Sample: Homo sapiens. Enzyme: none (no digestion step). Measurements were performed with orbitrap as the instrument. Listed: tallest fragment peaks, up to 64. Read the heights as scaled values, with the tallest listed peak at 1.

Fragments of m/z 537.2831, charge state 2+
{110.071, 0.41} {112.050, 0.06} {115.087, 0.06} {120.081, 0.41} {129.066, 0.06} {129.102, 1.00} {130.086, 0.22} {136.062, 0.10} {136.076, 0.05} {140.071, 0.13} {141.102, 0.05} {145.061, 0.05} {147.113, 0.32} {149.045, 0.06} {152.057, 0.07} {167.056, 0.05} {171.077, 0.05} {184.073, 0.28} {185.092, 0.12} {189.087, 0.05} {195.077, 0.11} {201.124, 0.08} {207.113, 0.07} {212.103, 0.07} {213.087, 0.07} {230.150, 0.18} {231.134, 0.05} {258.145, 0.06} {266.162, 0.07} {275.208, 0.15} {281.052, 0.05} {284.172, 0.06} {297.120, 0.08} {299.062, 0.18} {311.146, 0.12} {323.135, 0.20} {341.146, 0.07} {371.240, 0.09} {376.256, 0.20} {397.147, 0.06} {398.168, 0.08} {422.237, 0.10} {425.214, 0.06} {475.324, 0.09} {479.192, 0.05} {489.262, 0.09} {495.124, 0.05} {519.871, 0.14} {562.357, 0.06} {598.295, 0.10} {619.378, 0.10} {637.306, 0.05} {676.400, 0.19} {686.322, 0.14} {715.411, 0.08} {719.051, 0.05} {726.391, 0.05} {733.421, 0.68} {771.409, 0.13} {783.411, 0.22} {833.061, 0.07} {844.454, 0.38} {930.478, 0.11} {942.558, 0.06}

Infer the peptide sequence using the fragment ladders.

From precursor m/z 537.2831 and charge 2+, the neutral mass comes to 1072.552 Da.

y series from the C-terminal end, starting value H2O + H+ (19.018):
y1 147.113: +128.095 = K
y2 275.208: +128.095 = K
y3 376.256: +101.048 = T
y4 475.324: +99.068 = V
y5 562.357: +87.033 = S
y6 619.378: +57.021 = G
y7 676.400: +57.022 = G
y8 733.421: +57.021 = G
Gap from the last y ion to MH+: 340.14 = an open gap

Take a proton (1.007) as the start and read the b series from the N-terminus:
b2 213.087: +212.080 = a gap consistent with D + P
b3 341.146: +128.059 = Q
b4 398.168: +57.022 = G

Reading, N- to C-terminus: (212.080 Da)QGGGSVTKK (unresolved stretches are given as masses).

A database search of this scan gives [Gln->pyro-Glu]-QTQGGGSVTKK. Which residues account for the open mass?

212.080 Da is [Gln->pyro-Glu]-QT, whose residues add up to 212.080.
Whole peptide: calculated 1072.551 Da, measured 1072.552.

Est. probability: 99%
Annotated peaks: 147.113 = y1 | 275.208 = y2 | 376.256 = y3 | 475.324 = y4 | 562.357 = y5 | 619.378 = y6 | 676.400 = y7 | 733.421 = y8 | 213.087 = b2 | 341.146 = b3 | 398.168 = b4 | 129.102 = y1-H2O | 130.086 = y1-NH3 | 715.411 = y8-H2O | 844.454 = y9-NH3 | 422.237 = y9-H2O^2+ | 195.077 = b2-H2O | 323.135 = b3-H2O | 185.092 = a2
Probably mixed in: GSFGKDQAHK [z=2] - 145.061 = b2 | 284.172 = y2 | 598.295 = y5 | 726.391 = y6 | 783.411 = y7 | 930.478 = y8